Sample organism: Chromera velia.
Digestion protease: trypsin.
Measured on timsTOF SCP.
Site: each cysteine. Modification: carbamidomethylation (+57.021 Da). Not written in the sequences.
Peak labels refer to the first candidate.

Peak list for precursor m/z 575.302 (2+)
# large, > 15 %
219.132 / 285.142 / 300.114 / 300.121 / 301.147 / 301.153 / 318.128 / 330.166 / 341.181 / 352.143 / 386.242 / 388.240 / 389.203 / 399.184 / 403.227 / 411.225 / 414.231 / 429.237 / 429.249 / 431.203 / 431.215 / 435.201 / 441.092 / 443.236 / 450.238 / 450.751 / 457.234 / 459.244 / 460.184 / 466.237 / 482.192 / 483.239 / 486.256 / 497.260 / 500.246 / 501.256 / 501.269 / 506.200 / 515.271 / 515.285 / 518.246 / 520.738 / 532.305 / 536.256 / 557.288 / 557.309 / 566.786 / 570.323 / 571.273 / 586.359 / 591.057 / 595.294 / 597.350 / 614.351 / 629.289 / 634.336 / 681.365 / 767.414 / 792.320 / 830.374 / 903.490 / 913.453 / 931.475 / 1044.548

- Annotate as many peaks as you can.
  y2 (219.132); b3 (301.153); internal TSE (318.128); y3-H2O (330.166); internal TVTS (389.203); b4 (414.231); internal TSEL (431.215); y4 (435.201); b9-H2O^2+ (457.234); b9^2+ (466.237); b5 (515.285); y5-H2O (518.246); y5 (536.256); precursor-NH3^2+ (566.786); b6 (614.351); b9-H2O (913.453); b9 (931.475); b10 (1044.548)

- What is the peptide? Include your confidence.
  GKDITVTSELS
Estimated probability: 0.99

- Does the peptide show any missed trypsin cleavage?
  1, located after K2.

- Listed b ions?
  b3, b4, b5, b6, b9 and b10.

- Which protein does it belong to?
  photosystem I (psaB, D9IXI4), residues 320 to 330.